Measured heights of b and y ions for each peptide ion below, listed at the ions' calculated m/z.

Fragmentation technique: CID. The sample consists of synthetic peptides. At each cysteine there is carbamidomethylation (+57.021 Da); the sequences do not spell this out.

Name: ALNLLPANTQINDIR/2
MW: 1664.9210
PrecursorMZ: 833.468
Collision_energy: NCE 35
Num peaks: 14
288.203 2 y2
299.171 4 b3
412.255 13 b4
517.273 2 y4
525.340 20 b5
571.302 3 y10(2+)
627.844 2 y11(2+)
630.357 2 y5
758.416 2 y6
859.463 2 y7
973.506 2 y8
1141.596 100 y10
1149.663 1 b11
1254.680 5 y11

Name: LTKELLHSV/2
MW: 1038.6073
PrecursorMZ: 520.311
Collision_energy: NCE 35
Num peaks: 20
205.118 18 y2
215.139 21 b2
228.134 3 y4(2+)
342.177 36 y3
343.234 12 b3
349.726 3 b6(2+)
413.245 91 y7(2+)
418.255 52 b7(2+)
455.261 36 y4
461.771 100 b8(2+)
463.769 55 y8(2+)
472.277 18 b4
568.345 18 y5
585.361 24 b5
697.388 45 y6
698.445 42 b6
825.483 42 y7
835.504 33 b7
922.536 9 b8
926.531 6 y8

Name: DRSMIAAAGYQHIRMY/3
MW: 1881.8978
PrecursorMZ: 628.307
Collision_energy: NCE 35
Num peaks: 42
182.081 7 y1
235.115 2 y3(2+)
245.608 4 b4(2+)
272.135 2 b2
302.150 2 b5(2+)
313.122 5 y2
337.668 4 b6(2+)
359.167 11 b3
360.187 30 y5(2+)
373.187 9 b7(2+)
408.705 9 b8(2+)
424.216 7 y6(2+)
437.216 9 b9(2+)
469.223 68 y3
490.208 7 b4
505.747 21 y7(2+)
518.748 21 b10(2+)
534.258 35 y8(2+)
569.777 28 y9(2+)
582.307 74 y4
603.292 28 b5
605.295 32 y10(2+)
640.814 4 y11(2+)
651.306 53 b12(2+)
674.329 33 b6
697.356 9 y12(2+)
707.848 39 b13(2+)
719.366 100 y5
745.366 54 b7
762.876 7 y13(2+)
785.899 46 b14(2+)
806.392 16 y14(2+)
816.403 40 b8
847.424 47 y6
851.419 49 b15(2+)
873.425 68 b9
884.443 4 y15(2+)
1010.488 9 y7
1036.488 19 b10
1067.509 21 y8
1138.546 5 y9
1164.547 21 b11

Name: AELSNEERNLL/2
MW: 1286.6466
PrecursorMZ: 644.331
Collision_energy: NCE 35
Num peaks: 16
201.087 3 b2
245.186 2 y2
314.171 3 b3
401.203 2 b4
465.220 3 b8(2+)
515.246 9 b5
522.241 39 b9(2+)
544.291 19 y9(2+)
578.783 100 b10(2+)
773.331 6 b7
887.458 6 y7
929.432 6 b8
974.490 10 y8
1043.475 14 b9
1087.574 3 y9
1156.559 3 b10